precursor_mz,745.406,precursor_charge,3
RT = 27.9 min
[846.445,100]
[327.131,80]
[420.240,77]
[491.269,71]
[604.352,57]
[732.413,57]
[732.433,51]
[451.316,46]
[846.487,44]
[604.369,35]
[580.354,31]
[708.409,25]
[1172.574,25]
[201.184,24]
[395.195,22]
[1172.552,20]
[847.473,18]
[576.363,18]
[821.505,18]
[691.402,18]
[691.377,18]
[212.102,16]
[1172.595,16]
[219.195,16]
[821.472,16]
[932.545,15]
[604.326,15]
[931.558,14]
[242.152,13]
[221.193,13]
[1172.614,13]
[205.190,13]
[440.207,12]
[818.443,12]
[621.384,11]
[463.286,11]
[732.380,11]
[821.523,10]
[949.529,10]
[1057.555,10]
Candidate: (itraq8)-DAIQNPNDIQLQEK(itraq8)
Posterior probability: 0.99
Modifications: an iTRAQ 8-plex tag on the N-terminus and an iTRAQ 8-plex tag on K14; Chemical formula: C82[13C]14H160N26[15N]2O32; Measured neutral mass: 2233.196 Da
Ions assigned:
212.10 int(NP)
420.24 b1
451.32 y1
463.29 a2
491.27 b2
576.36 a3
580.35 y2
604.37 b3
691.40 y3-NH3
708.41 y3
732.41 b4
821.51 y4
846.45 b5
931.56 y5-H2O
932.55 y5-NH3
1057.56 b7
1172.57 b8

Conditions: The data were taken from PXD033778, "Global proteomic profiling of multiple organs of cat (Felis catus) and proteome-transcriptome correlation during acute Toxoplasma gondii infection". Organism(s): Felis catus. The sample: time: 7 days post-infection. Enzymatic digestion was performed using trypsin. Instrument = TripleTOF 5600.